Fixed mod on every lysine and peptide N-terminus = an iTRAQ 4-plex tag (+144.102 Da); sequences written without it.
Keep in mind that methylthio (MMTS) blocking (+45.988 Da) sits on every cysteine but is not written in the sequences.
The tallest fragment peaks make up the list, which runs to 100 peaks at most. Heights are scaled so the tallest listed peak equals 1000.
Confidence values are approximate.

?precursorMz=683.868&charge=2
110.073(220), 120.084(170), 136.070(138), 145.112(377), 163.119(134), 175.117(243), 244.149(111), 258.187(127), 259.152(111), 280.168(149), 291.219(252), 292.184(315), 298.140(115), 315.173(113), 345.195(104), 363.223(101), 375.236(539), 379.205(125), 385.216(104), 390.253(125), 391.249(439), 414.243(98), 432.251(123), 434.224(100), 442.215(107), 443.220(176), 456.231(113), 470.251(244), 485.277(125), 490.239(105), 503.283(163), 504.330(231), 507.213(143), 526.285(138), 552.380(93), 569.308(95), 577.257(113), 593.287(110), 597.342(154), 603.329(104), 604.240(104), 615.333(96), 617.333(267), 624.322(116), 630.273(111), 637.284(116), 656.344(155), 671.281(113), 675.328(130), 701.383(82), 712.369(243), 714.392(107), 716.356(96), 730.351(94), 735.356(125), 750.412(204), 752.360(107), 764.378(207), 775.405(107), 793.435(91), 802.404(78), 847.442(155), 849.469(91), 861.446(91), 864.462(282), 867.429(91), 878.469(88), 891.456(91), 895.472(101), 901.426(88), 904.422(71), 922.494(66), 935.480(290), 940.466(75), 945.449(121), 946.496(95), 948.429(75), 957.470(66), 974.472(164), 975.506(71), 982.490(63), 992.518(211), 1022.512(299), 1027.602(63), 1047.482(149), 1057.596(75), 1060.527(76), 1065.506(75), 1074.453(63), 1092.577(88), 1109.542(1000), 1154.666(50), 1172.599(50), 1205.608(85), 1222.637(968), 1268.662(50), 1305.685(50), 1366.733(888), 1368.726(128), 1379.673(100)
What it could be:
1) ISSANFLDVTR [99%]
Monoisotopic mass: 1365.7374 Da; Explained intensity: 33%; Source protein: Glycosyltransferase (DN052_13135, A0A2W1KDL1); Residues: 376-386; Residues whose order the peaks leave open: L7-D8, V9-T10
Assigned peaks: 175.117 = y1 | 375.236 = y3 | 603.329 = y5 | 750.412 = y6 | 864.462 = y7 | 935.480 = y8 | 1022.512 = y9 | 1109.542 = y10 | 258.187 = b1 | 432.251 = b3 | 503.283 = b4 | 617.333 = b5 | 992.518 = b8 | 847.442 = y7-NH3 | 414.243 = b3-H2O | 485.277 = b4-H2O | 975.506 = b8-NH3 | 1366.733 = prec | 120.084 = immonium F

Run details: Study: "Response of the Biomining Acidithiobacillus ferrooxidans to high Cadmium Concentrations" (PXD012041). Sample from Acidithiobacillus ferrooxidans ATCC 53993. The sample: strain: ATCC 53993; material: cells; itraq mix: control (114), adapted to 100 mM CdSO4 (115), 60 min shock in 75 mM CdSO4 (116). enzyme=trypsin. Acquisition was done on TripleTOF 5600.